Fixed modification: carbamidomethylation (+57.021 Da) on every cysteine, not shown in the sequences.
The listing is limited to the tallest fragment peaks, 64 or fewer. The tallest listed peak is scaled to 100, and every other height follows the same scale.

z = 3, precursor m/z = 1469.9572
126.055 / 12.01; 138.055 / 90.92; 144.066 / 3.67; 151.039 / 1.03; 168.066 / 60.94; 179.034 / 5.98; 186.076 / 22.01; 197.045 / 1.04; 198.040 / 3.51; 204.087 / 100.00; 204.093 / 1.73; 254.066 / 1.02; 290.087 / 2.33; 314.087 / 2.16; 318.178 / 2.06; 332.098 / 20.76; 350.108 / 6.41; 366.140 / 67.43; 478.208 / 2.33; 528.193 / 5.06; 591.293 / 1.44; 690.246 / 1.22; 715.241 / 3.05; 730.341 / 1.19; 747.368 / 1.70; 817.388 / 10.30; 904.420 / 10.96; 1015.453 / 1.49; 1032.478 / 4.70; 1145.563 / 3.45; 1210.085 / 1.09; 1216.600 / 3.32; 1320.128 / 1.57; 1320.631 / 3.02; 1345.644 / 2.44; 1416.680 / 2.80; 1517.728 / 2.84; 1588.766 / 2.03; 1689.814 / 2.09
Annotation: none
Proposed sequence: unknown

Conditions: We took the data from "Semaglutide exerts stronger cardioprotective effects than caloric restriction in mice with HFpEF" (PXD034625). Species sampled: Mus musculus. Sample conditions: material: blood plasma. Digest: trypsin. Fragmented by HCD.